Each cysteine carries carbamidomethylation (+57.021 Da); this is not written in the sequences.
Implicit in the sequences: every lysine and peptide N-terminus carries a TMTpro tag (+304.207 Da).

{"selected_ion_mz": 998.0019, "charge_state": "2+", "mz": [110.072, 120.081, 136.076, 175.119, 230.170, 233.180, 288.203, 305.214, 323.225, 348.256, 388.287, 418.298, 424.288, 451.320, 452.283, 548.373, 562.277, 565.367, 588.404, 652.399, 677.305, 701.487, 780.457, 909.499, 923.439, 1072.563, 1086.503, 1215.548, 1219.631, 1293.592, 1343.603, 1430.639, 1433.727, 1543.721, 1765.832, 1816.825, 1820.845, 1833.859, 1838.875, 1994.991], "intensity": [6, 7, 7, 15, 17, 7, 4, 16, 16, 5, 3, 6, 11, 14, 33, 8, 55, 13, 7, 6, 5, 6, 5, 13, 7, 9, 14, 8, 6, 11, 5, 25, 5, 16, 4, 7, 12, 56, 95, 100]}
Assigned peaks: 175.119 (y1) | 288.203 (y2) | 562.277 (y4) | 677.305 (y5) | 923.439 (y7) | 1086.503 (y8) | 1215.548 (y9) | 1343.603 (y10) | 1430.639 (y11) | 1543.721 (y12) | 452.283 (b1) | 565.367 (b2) | 652.399 (b3) | 780.457 (b4) | 909.499 (b5) | 1072.563 (b6) | 1219.631 (b7) | 1433.727 (b9) | 424.288 (a1) | 1994.991 (parent) | 120.081 (imm(F)) | 136.076 (imm(Y)) | 305.214 (intact tag)
Plausible peptides:
1. FISQEYFVDCNLR (confidence 0.99)
Matched intensity: 58%
Bond coverage: 11 of 12
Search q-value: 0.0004
Protein match: Alpha-mannosidase 2C1 (MAN2C1, A0A9F2WJK7)
Location: 26-38
Organism: Python bivittatus
Order not fixed by the main ion series: C10-N11

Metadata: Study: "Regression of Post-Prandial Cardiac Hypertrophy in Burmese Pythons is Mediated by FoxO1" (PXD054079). Sample source (organism): Python bivittatus. Sample conditions: material: heart ventricle tissue; mixed: pooled feeding timepoints (TMT multiplex). Proteins were digested with trypsin. The data come from Q Exactive HF-X. Processing: isotope clusters collapsed and converted to charge 1; other peaks left as measured.